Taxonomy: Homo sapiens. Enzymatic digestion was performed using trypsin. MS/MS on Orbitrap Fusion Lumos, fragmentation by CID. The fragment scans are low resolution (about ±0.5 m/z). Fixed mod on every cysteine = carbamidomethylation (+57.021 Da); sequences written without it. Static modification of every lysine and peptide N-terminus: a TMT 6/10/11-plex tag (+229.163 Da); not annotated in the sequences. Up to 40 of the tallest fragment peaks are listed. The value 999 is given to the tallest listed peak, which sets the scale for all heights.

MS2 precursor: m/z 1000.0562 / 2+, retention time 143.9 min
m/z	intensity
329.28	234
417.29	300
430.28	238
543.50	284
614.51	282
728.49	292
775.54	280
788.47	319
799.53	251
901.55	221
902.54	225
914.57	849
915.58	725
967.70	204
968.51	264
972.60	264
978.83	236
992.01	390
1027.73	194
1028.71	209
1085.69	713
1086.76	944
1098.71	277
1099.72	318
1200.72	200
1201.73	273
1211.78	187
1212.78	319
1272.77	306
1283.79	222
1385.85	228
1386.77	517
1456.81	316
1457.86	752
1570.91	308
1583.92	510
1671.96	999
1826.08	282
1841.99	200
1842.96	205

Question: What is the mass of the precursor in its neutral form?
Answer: 1998.098 Da, i.e. (m/z − 1.00728) × 2.

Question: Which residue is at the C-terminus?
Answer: R (arginine).

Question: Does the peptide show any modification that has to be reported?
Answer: No modifications to list.

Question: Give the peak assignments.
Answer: 417.29 (y3) | 788.47 (y7) | 901.55 (y8) | 972.60 (y9) | 1085.69 (y10) | 1200.72 (y11) | 1385.85 (y13) | 1456.81 (y14) | 329.28 (b1) | 430.28 (b2) | 614.51 (b4) | 728.49 (b5) | 799.53 (b6) | 914.57 (b7) | 1027.73 (b8) | 1098.71 (b9) | 1211.78 (b10) | 543.50 (b3 or y10(2+)) | 992.01 (p-NH3(2+))

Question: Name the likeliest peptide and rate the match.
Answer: VTIANADLALAQGDIER - high, 99%

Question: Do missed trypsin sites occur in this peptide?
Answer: None were missed.